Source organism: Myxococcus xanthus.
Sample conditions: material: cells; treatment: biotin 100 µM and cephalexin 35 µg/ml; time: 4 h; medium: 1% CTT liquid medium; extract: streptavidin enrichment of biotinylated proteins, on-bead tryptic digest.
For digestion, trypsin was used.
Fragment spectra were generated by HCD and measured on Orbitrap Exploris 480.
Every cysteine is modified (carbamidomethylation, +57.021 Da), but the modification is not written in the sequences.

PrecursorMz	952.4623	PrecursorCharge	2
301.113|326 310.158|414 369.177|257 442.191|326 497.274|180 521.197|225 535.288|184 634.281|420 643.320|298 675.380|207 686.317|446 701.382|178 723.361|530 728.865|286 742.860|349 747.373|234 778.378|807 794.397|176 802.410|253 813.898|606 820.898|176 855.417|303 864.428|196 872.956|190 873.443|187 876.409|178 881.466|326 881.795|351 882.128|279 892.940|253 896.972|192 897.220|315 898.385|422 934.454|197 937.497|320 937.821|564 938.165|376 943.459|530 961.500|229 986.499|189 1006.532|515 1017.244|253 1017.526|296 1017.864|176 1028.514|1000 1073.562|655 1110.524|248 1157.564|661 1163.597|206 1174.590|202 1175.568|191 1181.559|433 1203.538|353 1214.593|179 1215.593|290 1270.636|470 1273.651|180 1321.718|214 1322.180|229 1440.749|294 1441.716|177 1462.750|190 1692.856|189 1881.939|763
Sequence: none found
Observed mass: 1902.910 Da